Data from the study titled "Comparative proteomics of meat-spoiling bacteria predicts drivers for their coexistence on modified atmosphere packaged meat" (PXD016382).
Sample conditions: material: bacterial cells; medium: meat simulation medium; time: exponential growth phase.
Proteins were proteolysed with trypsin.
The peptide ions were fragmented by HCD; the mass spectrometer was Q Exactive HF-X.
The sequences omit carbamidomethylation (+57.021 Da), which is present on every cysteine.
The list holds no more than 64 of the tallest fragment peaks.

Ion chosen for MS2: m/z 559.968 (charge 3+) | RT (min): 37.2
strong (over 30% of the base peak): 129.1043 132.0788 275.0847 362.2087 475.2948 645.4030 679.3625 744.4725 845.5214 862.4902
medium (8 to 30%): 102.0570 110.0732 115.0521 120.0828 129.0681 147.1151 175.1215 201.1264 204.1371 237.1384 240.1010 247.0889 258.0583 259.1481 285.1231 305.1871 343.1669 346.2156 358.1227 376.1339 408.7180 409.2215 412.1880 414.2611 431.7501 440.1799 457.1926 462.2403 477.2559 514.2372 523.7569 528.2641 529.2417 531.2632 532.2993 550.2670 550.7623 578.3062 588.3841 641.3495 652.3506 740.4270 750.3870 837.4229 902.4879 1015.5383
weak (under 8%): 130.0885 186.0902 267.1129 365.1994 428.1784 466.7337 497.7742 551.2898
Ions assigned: 110.07 (imm H), 129.10 (y1-18), 130.09 (y1-17), 147.12 (y1), 237.14 (b2), 346.22 (y3), 365.20 (b3), 477.26 (y4), 528.26 (b4), 578.31 (y5), 641.35 (b5), 740.43 (b6), 750.39 (y7), 837.42 (y8)
Hits:
1. VHQYLVTSATTMAQK, highly likely
Calculated monoisotopic mass: 1676.8556 Da
Precursor neutral mass: 1676.882 Da
Order not shown by the fragments: V1-H2, A9-T10, A13-Q14